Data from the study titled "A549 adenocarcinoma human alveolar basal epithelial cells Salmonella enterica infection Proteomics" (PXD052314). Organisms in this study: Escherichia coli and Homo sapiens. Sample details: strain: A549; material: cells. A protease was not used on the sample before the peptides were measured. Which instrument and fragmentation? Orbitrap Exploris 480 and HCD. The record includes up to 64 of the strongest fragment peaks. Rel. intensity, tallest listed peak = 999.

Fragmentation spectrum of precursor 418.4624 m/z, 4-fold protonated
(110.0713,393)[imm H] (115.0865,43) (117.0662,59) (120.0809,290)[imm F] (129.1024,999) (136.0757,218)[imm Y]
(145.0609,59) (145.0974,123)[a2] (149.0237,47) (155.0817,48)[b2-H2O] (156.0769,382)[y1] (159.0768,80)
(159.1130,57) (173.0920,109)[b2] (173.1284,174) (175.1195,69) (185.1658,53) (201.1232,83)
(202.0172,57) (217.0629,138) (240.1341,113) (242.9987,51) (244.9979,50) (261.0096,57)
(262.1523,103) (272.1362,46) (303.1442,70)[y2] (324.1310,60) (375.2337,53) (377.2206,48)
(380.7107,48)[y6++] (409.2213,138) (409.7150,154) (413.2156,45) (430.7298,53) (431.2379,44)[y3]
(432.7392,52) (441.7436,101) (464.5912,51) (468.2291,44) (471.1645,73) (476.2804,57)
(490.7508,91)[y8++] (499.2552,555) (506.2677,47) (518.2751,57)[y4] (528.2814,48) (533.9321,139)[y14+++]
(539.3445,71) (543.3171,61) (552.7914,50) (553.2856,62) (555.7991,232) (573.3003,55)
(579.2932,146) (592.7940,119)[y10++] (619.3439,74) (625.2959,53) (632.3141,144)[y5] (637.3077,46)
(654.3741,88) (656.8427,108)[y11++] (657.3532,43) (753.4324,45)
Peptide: ATGEKGFGYKNSKFH
Est. probability: 99%
Could also be: none close
Molecular formula: C76H111N21O22
Precursor error: -0.5 ppm
Backbone bonds with an ion: 11 of 14
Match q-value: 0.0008
Protein match: Peptidyl-prolyl cis-trans isomerase B (PPIB, P23284)
Organism: Homo sapiens